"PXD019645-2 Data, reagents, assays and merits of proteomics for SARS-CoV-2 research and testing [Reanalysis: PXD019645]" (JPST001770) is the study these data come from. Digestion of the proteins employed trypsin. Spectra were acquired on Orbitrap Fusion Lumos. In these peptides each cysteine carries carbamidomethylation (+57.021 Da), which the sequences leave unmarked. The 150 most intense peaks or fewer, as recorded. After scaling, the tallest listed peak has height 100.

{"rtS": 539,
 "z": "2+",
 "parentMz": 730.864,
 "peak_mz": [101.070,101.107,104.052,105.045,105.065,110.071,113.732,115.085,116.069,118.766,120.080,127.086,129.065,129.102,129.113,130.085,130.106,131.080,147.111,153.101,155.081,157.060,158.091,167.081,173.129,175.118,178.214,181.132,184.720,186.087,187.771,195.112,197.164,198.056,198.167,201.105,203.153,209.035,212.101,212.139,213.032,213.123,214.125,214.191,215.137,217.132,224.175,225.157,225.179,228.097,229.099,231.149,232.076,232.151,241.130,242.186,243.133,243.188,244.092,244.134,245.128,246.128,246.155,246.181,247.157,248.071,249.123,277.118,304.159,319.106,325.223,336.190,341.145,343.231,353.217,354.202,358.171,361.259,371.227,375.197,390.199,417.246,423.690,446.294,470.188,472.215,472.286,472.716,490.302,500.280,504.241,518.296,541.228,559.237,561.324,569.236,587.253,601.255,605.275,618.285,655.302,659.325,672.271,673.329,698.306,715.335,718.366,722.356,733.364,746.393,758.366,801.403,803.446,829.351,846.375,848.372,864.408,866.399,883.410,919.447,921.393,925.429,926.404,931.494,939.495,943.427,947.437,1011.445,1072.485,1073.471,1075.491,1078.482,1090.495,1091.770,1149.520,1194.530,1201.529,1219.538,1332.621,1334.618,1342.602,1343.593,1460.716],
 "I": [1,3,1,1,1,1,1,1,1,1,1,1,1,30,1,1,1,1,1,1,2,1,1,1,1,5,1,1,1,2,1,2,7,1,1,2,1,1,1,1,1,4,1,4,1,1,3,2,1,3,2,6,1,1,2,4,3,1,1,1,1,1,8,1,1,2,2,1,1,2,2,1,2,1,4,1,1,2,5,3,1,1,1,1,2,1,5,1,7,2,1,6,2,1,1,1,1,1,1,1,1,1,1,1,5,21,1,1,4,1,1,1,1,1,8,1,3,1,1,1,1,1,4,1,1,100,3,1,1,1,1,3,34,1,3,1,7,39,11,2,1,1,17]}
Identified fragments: 175.118: y1 +R; 246.155: y2 +A; 375.197: y3 +E; 504.241: y4 +E; 618.285: y5 +N; 715.335: y6 +P; 358.171: y6 2+; 846.375: y7 +M; 423.690: y7 2+; 943.427: y8 +P; 472.215: y8 2+; 1090.495: y9 +F; 1219.538: y10 +E; 1332.621: y11 +I; 242.186: b2 +KI; 371.227: b3 +E; 518.296: b4 +F; 746.393: b6 +PM; 158.091: y1-NH3; 601.255: y5-NH3; 698.306: y6-NH3; 829.351: y7-NH3; 926.404: y8-NH3; 1072.485: y9-H2O; 1073.471: y9-NH3; 1201.529: y10-H2O; 224.175: b2-H2O; 225.157: b2-NH3; 353.217: b3-H2O; 354.202: b3-NH3; 101.107: a1; 214.191: a2; 343.231: a3; 490.302: a4; 1460.716: precursor; 201.105: int(PM-CO); 212.101: int(PN); 215.137: int(IE-CO); 217.132: int(FP-CO); 229.099: int(PM); 243.133: int(IE); 244.092: int(NE); 245.128: int(FP); 249.123: int(EF-CO); 277.118: int(EF); 341.145: int(PNE); 390.199: int(IEF); 470.188: int(PNEE); 569.236: int(PMPNE); 104.052: immonium M; 120.080: immonium F; 129.113: immonium R; 225.179: b2-H2O isotope; 243.188: b2 isotope; 244.134: int(IE) isotope; 247.157: y2 isotope; 472.716: y8 2+ isotope
Shortlist: {"KIEFPMPNEEAR": "confident, 99%"}
Modifications: none
Explained intensity: 73%
Observed mass: 1459.713 Da
Order not shown by the fragments: none